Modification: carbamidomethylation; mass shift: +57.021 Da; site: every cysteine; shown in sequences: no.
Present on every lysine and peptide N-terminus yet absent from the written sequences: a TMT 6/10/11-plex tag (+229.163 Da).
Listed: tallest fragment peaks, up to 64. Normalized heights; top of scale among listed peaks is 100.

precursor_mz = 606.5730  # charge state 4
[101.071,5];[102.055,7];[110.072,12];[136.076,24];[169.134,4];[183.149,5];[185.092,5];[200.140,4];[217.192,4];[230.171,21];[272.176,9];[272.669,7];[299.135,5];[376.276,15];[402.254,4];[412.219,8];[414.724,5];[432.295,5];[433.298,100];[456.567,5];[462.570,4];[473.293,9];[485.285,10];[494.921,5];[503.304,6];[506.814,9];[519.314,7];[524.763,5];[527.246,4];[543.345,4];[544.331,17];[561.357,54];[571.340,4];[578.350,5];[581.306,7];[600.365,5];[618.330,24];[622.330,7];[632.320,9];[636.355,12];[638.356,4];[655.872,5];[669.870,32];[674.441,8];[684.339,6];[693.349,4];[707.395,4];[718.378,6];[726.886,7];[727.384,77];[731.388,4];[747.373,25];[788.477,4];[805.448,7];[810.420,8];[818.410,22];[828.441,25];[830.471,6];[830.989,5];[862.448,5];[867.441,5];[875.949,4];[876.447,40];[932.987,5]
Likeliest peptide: EAAHHCLLHSPIPVTCPVR
Conf.: highly likely
Modified residues: only the fixed ones; Calculated monoisotopic mass: 2422.2565 Da; Precursor mass error: +2.6 ppm; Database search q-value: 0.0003
Explained peaks: 632.32 (y5), 731.39 (y6), 828.44 (y7), 414.72 (y7++), 524.76 (b7++), 581.31 (b8++), 693.35 (b10++), 462.57 (b10+++), 494.92 (b11+++), 402.25 (a2), 473.29 (a3), 102.06 (immonium E), 110.07 (immonium H), 230.17 (cleaved tag)
Further peaks fit a co-eluting peptide: TATDEAYKDPSNLQGK (4+, m/z 607.09): 376.28 (y1), 433.30 (y2), 503.30 (b3), 561.36 (y3), 618.33 (b4), 674.44 (y4), 747.37 (b5), 818.41 (b6)

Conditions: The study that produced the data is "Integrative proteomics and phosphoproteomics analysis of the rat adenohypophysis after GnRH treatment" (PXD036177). The sample comes from Rattus norvegicus. Recorded for this sample: material: adenohypophysis; multiplexed conditions: negative control and GnRH (gonadorelin) treated. Proteins were subjected to digestion with trypsin. Run on Q Exactive HF, fragmented with HCD.